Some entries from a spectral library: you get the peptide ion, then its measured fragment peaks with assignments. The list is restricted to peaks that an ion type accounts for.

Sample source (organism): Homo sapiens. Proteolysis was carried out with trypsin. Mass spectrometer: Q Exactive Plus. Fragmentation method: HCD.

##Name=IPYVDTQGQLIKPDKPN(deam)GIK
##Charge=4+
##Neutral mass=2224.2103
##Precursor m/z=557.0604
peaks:
    101.071  22 immonium Q
    129.102  100 y(1)-H2O
    130.086  19 y(1)-NH3
    136.076  49 immonium Y
    143.118  11 int GI-CO
    147.113  33 y(1)
    171.113  6 int GI
    183.149  13 a(2)
    186.087  20 int QG
    211.144  11 b(2)
    233.128  37 int PY-CO
    235.144  25 int YV-CO
    242.186  7 y(2)-H2O
    260.197  7 y(2)
    261.123  27 int PY
    263.139  8 int YV
    265.152  9 y(5)++
    299.171  14 int GQL
    317.218  28 y(3)
    341.181  13 int KPD
    360.192  12 int PYV
    432.245  12 y(4)
    435.240  10 y(8)++
    475.219  16 int PYVD
    499.288  12 y(9)++
    529.297  25 y(5)
    553.259  7 int PDKPN(deam)
    588.301  10 b(5)
    612.370  11 y(11)++
    657.394  11 y(6)
    671.338  7 b(6)-H2O
    689.353  6 b(6)
    704.912  18 y(13)++
    760.430  8 y(14)-NH3++
    851.462  10 y(8)-H2O
    868.471  7 y(16)-NH3++
    869.470  45 y(8)
    876.977  11 y(16)++
    926.512  6 y(17)++
    997.568  7 y(9)
Chance of being right: 99%

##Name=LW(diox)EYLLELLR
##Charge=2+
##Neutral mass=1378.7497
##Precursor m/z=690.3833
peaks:
    136.076  51 immonium Y
    159.091  14 immonium W
    175.118  67 y(1)
    199.180  21 int LL-CO
    227.175  14 int LL
    288.203  14 y(2)
    304.165  10 a(2)
    332.160  62 b(2)
    348.118  23 int W(diox)E
    401.287  26 y(3)
    461.204  35 b(3)
    511.181  12 int W(diox)EY
    530.331  45 y(4)
    643.414  82 y(5)
    756.498  73 y(6)
    850.430  11 b(6)
    919.558  82 y(7)
    1048.604  100 y(8)
    1266.665  21 y(9)
Chance of being right: 90%

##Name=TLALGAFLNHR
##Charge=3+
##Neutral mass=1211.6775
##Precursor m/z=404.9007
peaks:
    110.072  10 immonium H
    120.081  36 immonium F
    143.118  8 int LG-CO
    157.133  38 int LA-CO
    171.113  5 int LG
    175.119  15 y(1)
    185.128  17 int LA
    187.144  100 a(2)
    197.129  4 b(2)-H2O
    215.139  16 b(2)
    242.149  15 int ALG
    276.134  4 int GAF
    286.176  3 b(3)
    295.150  3 y(2)-NH3
    312.177  8 y(2)
    313.185  3 int ALGA
    343.690  6 y(5)++
    379.208  3 y(6)++
    407.720  10 y(7)++
    426.221  17 y(3)
    464.261  4 y(8)++
    522.276  3 y(4)-NH3
    539.307  21 y(4)
    686.372  24 y(5)
    757.413  8 y(6)
    814.431  52 y(7)
    927.508  3 y(8)
Chance of being right: 99%

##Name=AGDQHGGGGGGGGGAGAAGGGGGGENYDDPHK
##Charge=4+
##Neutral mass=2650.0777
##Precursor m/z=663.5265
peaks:
    101.071  12 a(2)
    102.055  11 immonium E
    110.071  30 immonium H
    115.050  14 int GG
    129.066  26 b(2)
    129.102  32 y(1)-H2O
    130.086  11 y(1)-NH3
    136.075  12 immonium Y
    147.113  27 y(1)
    172.071  17 int GGG
    186.087  12 int GGA
    195.087  9 int HG
    200.103  11 int AGA
    216.098  14 a(3)
    226.082  10 b(3)-H2O
    229.092  11 int GGGG
    235.118  32 int PH
    244.092  22 b(3)
    266.160  12 y(2)-H2O
    284.171  18 y(2)
    363.215  22 y(3)-H2O
    381.224  100 y(3)
    474.190  13 b(13)-H2O++
    483.194  17 b(13)++
    496.254  10 y(4)
    502.700  21 b(14)-H2O++
    511.706  22 b(14)++
    547.223  9 b(15)++
    547.722  10 b(15)++ 13C
    566.238  11 b(6)
    566.729  15 b(16)-H2O++
    575.731  13 b(16)++
    611.272  26 y(5)
    680.283  28 b(8)
    715.795  16 y(15)++
    737.303  16 b(9)
    774.336  19 y(6)
    888.390  23 y(7)
    908.358  12 b(12)
    965.377  11 b(13)
    1022.400  26 b(14)
    1074.437  12 y(9)
    1131.455  12 y(10)
Chance of being right: 99%